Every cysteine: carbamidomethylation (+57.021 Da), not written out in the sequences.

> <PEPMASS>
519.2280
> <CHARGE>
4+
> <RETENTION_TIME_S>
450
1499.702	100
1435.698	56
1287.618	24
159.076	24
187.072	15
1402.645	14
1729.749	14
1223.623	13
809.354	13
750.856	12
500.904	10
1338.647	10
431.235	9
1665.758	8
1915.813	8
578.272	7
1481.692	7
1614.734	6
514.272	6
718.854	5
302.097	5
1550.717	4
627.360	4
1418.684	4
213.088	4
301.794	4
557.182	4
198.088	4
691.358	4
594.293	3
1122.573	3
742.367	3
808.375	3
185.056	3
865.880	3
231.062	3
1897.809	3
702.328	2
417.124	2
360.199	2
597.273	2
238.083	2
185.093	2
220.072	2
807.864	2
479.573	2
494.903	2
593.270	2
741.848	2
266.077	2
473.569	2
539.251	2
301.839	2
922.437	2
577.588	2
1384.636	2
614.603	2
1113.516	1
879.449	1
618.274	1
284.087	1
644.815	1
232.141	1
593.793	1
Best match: GTGEDDPDTSRHDIM[Oxidation]AQGR, 99%
PTMs: oxidation on M15
Elemental formula: C80H128N28O35S
Precursor error: +0.5 ppm
Species: Sordaria macrospora
Measured neutral mass: 2072.883 Da
Fragment annotation: 1499.702 -> y13; 1435.698 -> y13-CH4SO; 1287.618 -> y11; 159.076 -> b2; 187.072 -> internal GE; 1402.645 -> y12; 1729.749 -> y15; 1223.623 -> y11-CH4SO; 1338.647 -> y12-CH4SO; 431.235 -> y4; 1665.758 -> y15-CH4SO; 1915.813 -> y17; 578.272 -> y5; 1481.692 -> y13-H2O; 1614.734 -> y14; 514.272 -> y5-CH4SO; 302.097 -> internal GED; 627.360 -> y6-CH4SO; 213.088 -> internal DP; 557.182 -> b6-H2O; 198.088 -> b3-H2O; 691.358 -> y6; 1122.573 -> y10-CH4SO; 231.062 -> internal DD; 1897.809 -> y17-H2O; 417.124 -> internal GEDD; 360.199 -> y3; 185.093 -> internal DP-CO; 807.864 -> y14 2+; 741.848 -> y13-NH3 2+; 1384.636 -> y12-H2O; 879.449 -> y8-CH4SO; 284.087 -> internal GED-H2O; 232.141 -> y2; 593.793 -> y10 2+

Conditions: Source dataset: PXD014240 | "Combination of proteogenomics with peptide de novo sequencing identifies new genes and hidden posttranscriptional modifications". The sample is from Sordaria macrospora. Sample conditions: strain: R19027 (wild type); genotype: wild type; genome: PRJNA391581; material: mycelium; time: 7 days; medium: BMM liquid medium; method: trypsin digestion, pH 8. The protease used was trypsin.